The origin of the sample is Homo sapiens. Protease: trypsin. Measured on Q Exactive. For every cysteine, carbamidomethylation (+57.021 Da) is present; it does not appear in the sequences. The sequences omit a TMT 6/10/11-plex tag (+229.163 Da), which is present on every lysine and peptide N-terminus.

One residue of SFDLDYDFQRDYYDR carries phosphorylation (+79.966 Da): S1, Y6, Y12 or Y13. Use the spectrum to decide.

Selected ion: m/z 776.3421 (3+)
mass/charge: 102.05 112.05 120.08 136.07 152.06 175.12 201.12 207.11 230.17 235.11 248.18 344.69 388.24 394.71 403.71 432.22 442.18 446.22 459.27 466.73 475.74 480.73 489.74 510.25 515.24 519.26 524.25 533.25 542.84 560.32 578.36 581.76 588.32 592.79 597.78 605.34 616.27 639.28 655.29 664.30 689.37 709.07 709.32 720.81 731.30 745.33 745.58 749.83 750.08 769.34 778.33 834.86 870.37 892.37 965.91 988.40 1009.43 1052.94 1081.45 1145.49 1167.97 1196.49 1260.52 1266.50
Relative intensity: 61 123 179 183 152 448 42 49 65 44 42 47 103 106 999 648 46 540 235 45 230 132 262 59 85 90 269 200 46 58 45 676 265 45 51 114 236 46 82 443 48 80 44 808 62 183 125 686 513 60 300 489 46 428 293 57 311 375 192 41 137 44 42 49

S1 accounts for y10++ at 720.81, y12++ at 834.86 and y13++ at 892.37, which Y6 cannot do. Checked against y8++ at 581.76, y10++ at 720.81 and y12++ at 834.86: S1 fits, no fit for Y12. When tested against y8++ at 581.76, y10++ at 720.81 and y12++ at 834.86, the placement at S1 holds and the placement at Y13 does not. Localized to S1: S(+79.97)FDLDYDFQRDYYDR.

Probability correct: 0.99
Fragment annotation:
  175.12 y1
  616.27 y4
  731.30 y5
  581.76 y8++
  639.28 y9++
  720.81 y10++
  834.86 y12++
  892.37 y13++
  965.91 y14++
  870.37 y6-NH3
  1145.49 y8-NH3
  1260.52 y9-NH3
  120.08 imm. F
  136.07 imm. Y
  230.17 cleaved tag